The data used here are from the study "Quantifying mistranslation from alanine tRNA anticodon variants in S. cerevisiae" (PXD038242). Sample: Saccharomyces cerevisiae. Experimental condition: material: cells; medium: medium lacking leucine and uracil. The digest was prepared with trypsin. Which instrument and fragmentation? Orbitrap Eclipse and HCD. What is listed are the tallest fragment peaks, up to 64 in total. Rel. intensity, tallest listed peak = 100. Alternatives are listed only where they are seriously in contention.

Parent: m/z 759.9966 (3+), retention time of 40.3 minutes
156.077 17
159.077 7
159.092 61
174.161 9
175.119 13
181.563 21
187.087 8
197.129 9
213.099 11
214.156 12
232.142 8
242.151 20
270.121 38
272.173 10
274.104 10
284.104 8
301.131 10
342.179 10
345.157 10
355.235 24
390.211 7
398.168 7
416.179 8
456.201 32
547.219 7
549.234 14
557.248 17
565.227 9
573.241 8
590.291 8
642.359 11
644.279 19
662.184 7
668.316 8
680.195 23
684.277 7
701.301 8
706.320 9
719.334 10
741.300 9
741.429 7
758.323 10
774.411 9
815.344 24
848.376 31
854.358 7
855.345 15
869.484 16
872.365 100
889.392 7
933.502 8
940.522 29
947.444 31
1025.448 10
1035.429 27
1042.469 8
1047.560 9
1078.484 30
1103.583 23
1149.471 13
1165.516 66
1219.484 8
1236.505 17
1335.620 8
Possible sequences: {"SAWNNQGNK[+42.0106]SNYGGNSTWGGH": "99%"}
Modified residues: acetylation on K9
Chemical formula: C96H132N32O34
Calculated monoisotopic mass: 2276.9584 Da
Precursor error: +4.2 ppm
Intensity explained: 48%
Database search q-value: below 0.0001
Taxon: Saccharomyces cerevisiae
Stretches of unproven order: S1-A2, Y12-G13, G14-N15
Peak annotations: 156.08 is y1; 213.10 is y2; 270.12 is y3; 456.20 is y4; 557.25 is y5; 644.28 is y6; 815.34 is y8; 1035.43 is y10; 1149.47 is y11; 1236.51 is y12; 159.08 is b2; 345.16 is b3; 573.24 is b5; 701.30 is b6; 758.32 is b7; 872.37 is b8; 1042.47 is b9; 1219.48 is y12-NH3; 684.28 is b6-NH3; 741.30 is b7-NH3; 854.36 is b8-H2O; 855.35 is b8-NH3; 1025.45 is b9-NH3; 301.13 is internal-WN; 342.18 is internal-GNK[+42.0106]; 159.09 is W immonium